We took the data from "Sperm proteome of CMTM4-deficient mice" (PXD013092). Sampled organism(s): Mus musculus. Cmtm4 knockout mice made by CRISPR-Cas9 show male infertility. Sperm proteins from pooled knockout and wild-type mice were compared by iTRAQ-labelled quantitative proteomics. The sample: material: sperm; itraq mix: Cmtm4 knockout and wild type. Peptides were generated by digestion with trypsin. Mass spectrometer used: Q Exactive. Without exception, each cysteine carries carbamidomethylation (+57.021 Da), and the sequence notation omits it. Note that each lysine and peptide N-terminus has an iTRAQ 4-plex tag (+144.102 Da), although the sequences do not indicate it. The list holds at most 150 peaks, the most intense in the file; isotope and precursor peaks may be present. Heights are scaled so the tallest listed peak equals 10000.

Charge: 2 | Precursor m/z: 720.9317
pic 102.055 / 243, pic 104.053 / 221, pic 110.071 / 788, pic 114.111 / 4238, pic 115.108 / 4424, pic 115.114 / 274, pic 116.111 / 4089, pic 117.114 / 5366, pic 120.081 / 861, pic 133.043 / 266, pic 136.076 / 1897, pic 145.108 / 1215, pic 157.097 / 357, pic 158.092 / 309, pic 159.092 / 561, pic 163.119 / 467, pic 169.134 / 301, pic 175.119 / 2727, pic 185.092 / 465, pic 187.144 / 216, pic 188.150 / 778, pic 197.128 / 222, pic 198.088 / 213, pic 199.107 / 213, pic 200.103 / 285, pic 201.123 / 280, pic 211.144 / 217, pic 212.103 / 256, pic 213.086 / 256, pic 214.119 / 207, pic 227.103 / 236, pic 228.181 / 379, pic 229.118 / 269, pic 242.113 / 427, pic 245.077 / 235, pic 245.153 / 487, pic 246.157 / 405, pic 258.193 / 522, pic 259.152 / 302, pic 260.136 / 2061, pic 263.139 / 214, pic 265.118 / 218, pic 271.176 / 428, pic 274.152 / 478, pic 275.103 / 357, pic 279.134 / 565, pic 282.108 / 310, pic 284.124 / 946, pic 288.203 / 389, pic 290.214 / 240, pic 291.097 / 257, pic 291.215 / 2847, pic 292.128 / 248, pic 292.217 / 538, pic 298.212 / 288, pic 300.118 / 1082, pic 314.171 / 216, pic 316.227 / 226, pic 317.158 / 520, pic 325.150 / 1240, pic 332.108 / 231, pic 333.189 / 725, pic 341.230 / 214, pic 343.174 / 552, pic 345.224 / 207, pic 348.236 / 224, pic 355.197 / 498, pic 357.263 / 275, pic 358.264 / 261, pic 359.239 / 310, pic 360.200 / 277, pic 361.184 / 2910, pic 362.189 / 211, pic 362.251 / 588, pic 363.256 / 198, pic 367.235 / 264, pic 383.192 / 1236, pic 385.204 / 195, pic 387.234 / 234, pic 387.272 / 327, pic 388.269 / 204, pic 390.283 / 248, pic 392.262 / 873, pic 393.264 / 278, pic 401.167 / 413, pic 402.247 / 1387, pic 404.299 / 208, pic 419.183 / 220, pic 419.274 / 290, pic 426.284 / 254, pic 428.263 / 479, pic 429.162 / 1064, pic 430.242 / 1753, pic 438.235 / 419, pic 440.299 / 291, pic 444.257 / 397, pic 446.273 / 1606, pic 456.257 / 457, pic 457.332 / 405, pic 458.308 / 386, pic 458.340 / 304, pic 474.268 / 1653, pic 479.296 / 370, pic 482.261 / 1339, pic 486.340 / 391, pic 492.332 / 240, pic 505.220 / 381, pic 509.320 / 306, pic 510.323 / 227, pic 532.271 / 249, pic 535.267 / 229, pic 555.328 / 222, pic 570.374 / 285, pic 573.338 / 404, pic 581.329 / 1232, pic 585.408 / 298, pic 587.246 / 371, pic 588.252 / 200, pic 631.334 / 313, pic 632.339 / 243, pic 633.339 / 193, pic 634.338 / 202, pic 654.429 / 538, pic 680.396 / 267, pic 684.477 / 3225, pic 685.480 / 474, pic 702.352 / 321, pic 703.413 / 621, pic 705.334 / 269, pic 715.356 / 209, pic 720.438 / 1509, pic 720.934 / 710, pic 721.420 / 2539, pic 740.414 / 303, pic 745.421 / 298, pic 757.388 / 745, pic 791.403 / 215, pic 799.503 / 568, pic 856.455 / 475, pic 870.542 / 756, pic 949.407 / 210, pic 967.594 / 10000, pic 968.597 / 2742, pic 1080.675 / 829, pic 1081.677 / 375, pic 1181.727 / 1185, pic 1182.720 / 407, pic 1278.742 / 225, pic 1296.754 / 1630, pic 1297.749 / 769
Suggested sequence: DTLPADVVVVLR 0.99
Mods: only the fixed ones
Elemental formula: C62[13C]3H113N16[15N]O19
Cleavages seen: 11 of 11
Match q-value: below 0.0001
From protein: Myosin-IIIb (Myo3b, Q1EG27)
Protein positions: 842-853
Observed mass: 1439.849 Da
Residues the ladder does not order: none
Ions assigned: 175.119: y1 | 288.203: y2 | 387.272: y3 | 486.340: y4 | 585.408: y5 | 684.477: y6 | 799.503: y7 | 870.542: y8 | 967.594: y9 | 1080.675: y10 | 1181.727: y11 | 260.136: b1 | 361.184: b2 | 474.268: b3 | 757.388: b6 | 856.455: b7 | 158.092: y1-NH3 | 271.176: y2-NH3 | 343.174: b2-H2O | 456.257: b3-H2O | 333.189: a2 | 446.273: a3 | 720.934: p++ | 211.144: internal LP | 284.124: internal PAD | 298.212: internal VVV | 314.171: internal DVV | 383.192: internal PADV | 482.261: internal PADVV | 581.329: internal PADVVV | 145.108: cleaved tag | 114.111: reporter ion | 115.108: reporter ion | 115.114: reporter ion | 116.111: reporter ion | 117.114: reporter ion | 362.189: b2 13C | 685.480: y6 13C | 968.597: y9 13C | 1081.677: y10 13C | 1182.720: y11 13C